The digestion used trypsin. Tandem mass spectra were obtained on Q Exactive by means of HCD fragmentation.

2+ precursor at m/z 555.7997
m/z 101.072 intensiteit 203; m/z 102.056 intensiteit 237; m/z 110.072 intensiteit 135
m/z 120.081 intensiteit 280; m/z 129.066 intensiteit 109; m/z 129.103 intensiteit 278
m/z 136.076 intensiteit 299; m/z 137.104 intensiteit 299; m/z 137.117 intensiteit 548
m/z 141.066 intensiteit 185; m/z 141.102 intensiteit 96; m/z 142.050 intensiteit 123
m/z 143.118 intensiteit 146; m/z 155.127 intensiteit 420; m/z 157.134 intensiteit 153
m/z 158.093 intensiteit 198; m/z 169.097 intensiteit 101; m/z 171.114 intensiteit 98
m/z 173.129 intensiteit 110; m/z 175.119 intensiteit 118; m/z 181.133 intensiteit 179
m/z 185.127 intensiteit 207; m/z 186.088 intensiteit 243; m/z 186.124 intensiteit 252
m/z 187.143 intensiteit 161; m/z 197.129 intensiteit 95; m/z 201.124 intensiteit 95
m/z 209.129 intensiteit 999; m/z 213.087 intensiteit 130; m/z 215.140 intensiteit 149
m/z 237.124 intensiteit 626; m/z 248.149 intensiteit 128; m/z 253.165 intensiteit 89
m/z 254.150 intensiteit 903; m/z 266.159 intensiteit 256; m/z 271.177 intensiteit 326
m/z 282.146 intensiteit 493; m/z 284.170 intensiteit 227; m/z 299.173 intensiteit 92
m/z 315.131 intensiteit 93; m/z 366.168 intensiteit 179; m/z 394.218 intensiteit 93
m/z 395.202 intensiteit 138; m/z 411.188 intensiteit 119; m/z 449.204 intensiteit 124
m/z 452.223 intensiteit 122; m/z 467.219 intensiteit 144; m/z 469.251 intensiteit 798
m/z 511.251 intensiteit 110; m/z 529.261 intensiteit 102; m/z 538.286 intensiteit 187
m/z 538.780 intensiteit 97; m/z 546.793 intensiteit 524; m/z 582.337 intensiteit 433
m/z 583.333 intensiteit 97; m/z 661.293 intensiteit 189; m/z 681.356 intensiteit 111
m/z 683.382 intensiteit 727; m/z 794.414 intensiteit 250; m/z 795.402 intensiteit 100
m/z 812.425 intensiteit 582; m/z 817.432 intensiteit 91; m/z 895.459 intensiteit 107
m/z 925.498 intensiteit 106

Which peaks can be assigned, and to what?
185.127 is y1, 582.337 is y4, 683.382 is y5, 812.425 is y6, 925.498 is y7, 186.088 is b2, 299.173 is b3, 529.261 is b5, 794.414 is y6-H2O, 795.402 is y6-NH3, 282.146 is b3-NH3, 411.188 is b4-NH3, 511.251 is b5-H2O, 101.072 is a1, 158.093 is a2, 271.177 is a3, 546.793 is parent-H2O^2, 102.056 is imm. E, 110.072 is imm. H, 120.081 is imm. F

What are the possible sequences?
QGIETHLFR(+10.01) (95%)

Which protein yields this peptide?
Beta-1-syntrophin (SNTB1, Q13884, Homo sapiens), residues 406 to 414.

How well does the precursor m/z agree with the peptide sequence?
The computed m/z is 555.8001; the error is therefore -0.8 ppm.

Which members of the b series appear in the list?
b2, b3 and b5.

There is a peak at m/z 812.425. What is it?
m/z: 812.425 | Ion: y6 | Description: the last 6 residues (ETHLFR), charge 1+